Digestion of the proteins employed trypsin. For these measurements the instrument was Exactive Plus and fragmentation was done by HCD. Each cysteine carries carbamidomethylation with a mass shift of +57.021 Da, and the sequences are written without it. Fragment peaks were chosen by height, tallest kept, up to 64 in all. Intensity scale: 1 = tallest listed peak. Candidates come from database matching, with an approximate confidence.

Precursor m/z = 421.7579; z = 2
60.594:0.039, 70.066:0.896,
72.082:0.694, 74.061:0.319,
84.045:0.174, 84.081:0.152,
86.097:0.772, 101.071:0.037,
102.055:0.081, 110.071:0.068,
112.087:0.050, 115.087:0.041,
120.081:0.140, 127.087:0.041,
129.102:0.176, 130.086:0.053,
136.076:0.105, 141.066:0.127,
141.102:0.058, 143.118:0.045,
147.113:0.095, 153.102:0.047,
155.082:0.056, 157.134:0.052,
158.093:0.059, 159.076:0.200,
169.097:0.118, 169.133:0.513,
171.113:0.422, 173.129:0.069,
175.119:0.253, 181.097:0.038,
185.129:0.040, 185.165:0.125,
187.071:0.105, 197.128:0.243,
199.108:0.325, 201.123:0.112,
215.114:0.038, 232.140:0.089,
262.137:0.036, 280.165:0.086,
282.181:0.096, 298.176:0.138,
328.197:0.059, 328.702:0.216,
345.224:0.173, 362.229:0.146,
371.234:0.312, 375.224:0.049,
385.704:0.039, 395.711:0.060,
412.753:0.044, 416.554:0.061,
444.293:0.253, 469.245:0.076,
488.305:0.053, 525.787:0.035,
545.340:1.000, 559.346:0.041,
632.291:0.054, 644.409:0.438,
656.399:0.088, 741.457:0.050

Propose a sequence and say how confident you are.
TPVTVIGR - 0.99

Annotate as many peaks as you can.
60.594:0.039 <none>, 70.066:0.896 <imm. P>,
72.082:0.694 <imm. V>, 74.061:0.319 <a1>,
84.045:0.174 <none>, 84.081:0.152 <none>,
86.097:0.772 <imm. L/I>, 101.071:0.037 <none>,
102.055:0.081 <none>, 110.071:0.068 <none>,
112.087:0.050 <imm. R-NH3>, 115.087:0.041 <none>,
120.081:0.140 <none>, 127.087:0.041 <none>,
129.102:0.176 <none>, 130.086:0.053 <none>,
136.076:0.105 <none>, 141.066:0.127 <none>,
141.102:0.058 <none>, 143.118:0.045 <none>,
147.113:0.095 <none>, 153.102:0.047 <none>,
155.082:0.056 <none>, 157.134:0.052 <none>,
158.093:0.059 <y1-NH3>, 159.076:0.200 <none>,
169.097:0.118 <none>, 169.133:0.513 <internal PV-CO>,
171.113:0.422 <a2>, 173.129:0.069 <internal VT-CO>,
175.119:0.253 <y1>, 181.097:0.038 <b2-H2O>,
185.129:0.040 <none>, 185.165:0.125 <none>,
187.071:0.105 <none>, 197.128:0.243 <internal PV>,
199.108:0.325 <b2>, 201.123:0.112 <internal VT>,
215.114:0.038 <y2-NH3>, 232.140:0.089 <y2>,
262.137:0.036 <none>, 280.165:0.086 <b3-H2O>,
282.181:0.096 <none>, 298.176:0.138 <b3>,
328.197:0.059 <y3-NH3>, 328.702:0.216 <none>,
345.224:0.173 <y3>, 362.229:0.146 <y7-H2O 2+>,
371.234:0.312 <y7 2+>, 375.224:0.049 <none>,
385.704:0.039 <none>, 395.711:0.060 <none>,
412.753:0.044 <precursor-H2O 2+>, 416.554:0.061 <none>,
444.293:0.253 <y4>, 469.245:0.076 <none>,
488.305:0.053 <none>, 525.787:0.035 <none>,
545.340:1.000 <y5>, 559.346:0.041 <none>,
632.291:0.054 <none>, 644.409:0.438 <y6>,
656.399:0.088 <none>, 741.457:0.050 <y7>

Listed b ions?
b2 and b3.